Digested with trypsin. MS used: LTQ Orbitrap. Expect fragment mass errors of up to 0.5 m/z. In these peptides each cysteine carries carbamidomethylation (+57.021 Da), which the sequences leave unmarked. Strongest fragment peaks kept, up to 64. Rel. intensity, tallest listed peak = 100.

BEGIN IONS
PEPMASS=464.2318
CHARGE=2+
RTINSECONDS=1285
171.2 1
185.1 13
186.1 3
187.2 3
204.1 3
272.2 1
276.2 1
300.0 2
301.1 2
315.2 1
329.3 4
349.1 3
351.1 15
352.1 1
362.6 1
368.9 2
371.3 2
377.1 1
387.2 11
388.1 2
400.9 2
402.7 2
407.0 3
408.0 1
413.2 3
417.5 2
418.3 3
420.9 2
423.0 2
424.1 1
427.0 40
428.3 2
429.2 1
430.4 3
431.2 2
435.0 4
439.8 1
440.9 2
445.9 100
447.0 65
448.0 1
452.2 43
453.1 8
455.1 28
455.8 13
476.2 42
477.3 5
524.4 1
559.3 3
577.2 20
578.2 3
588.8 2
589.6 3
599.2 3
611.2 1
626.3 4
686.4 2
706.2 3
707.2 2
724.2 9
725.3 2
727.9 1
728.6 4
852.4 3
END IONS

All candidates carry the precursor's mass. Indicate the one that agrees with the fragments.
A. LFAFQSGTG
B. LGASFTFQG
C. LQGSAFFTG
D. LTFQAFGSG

B
Looking at matched b and y ions, we get 1 for A, 11 for B, 2 for C and 2 for D.

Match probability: 99%
Peak identities: 452.2 -> y4+, 476.2 -> b5+, 455.1 -> prec-H2O++, 577.2 -> b6+, 351.1 -> y3+, 724.2 -> b7+, 453.1 -> y4+ 13C, 477.3 -> b5+ 13C, 329.3 -> b4+, 559.3 -> b6-H2O+, 599.2 -> y5+, 204.1 -> y2+, 578.2 -> b6+ 13C, 852.4 -> b8+, 725.3 -> b7+ 13C, 352.1 -> y3+ 13C